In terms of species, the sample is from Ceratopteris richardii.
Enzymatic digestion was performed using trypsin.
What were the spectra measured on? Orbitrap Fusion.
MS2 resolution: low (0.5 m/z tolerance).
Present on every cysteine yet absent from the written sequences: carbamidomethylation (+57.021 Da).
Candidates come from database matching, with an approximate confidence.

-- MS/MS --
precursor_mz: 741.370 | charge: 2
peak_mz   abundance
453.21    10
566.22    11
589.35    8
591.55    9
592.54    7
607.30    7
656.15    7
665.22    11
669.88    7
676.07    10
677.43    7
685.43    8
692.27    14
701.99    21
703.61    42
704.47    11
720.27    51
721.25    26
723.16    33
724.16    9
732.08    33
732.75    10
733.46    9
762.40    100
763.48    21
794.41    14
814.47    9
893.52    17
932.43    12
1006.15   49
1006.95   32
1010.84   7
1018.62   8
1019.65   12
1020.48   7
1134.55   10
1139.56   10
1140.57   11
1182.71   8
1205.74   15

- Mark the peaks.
  453.21 [y(3)], 566.22 [y(4)], 589.35 [b(6)], 665.22 [y(5)], 732.08 [parent-H2O 2+], 794.41 [y(6)], 893.52 [y(7)], 1139.56 [y(9)]

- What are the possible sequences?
  VGSVDMVEVIYDR
Posterior probability: 0.99

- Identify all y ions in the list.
  y3, y4, y5, y6, y7 and y9.

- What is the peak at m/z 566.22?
  The annotation at m/z 566.22 is y(4), which stands for the last 4 residues (IYDR), charge 1+.

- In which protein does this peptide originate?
  RRM domain-containing protein (KP509_20G084200, A0A8T2SJ09), residues 125 to 137 (shared; other genes: 1).

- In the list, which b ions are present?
  b6.